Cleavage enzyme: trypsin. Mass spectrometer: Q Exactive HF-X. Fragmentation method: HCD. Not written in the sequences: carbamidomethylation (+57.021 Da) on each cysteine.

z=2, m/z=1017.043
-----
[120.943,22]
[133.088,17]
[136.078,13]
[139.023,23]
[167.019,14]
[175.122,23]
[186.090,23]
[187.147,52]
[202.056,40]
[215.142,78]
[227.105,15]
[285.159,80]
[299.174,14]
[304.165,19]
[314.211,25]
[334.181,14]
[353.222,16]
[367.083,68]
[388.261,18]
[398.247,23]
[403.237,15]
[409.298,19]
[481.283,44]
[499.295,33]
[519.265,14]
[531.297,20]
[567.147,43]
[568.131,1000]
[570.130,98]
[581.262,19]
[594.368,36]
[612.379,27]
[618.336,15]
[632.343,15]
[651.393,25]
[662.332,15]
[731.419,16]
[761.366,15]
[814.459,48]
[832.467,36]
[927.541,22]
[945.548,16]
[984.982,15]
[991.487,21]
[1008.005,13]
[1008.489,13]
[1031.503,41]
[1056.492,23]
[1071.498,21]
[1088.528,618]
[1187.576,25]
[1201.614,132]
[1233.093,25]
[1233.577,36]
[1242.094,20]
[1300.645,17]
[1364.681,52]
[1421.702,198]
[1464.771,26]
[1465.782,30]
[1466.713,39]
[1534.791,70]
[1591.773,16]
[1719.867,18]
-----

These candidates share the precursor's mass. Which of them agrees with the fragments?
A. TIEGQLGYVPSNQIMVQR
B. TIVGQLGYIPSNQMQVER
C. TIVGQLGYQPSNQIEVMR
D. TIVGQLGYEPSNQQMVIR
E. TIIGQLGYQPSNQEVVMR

The answer is TIVGQLGYIPSNQMQVER, option B. Series b and y, matched ions: 2 for A, 17 for B, 11 for C, 11 for D and 3 for E.

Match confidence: confident, 99%
Assigned peaks:
| m/z | ion |
|---|---|
| 175.122 | y1 |
| 304.165 | y2 |
| 403.237 | y3 |
| 531.297 | y4 |
| 662.332 | y5 |
| 1088.528 | y9 |
| 1201.614 | y10 |
| 1364.681 | y11 |
| 1421.702 | y12 |
| 1534.791 | y13 |
| 1719.867 | y15 |
| 215.142 | b2 |
| 314.211 | b3 |
| 499.295 | b5 |
| 612.379 | b6 |
| 832.467 | b8 |
| 945.548 | b9 |
| 1071.498 | y9-NH3 |
| 353.222 | b4-H2O |
| 481.283 | b5-H2O |
| 594.368 | b6-H2O |
| 651.393 | b7-H2O |
| 814.459 | b8-H2O |
| 927.541 | b9-H2O |
| 187.147 | a2 |
| 186.090 | int. GQ |
| 285.159 | int. VGQ |
| 299.174 | int. GQL |
| 334.181 | int. LGY |
| 398.247 | int. IVGQ |
| 136.078 | Y immonium |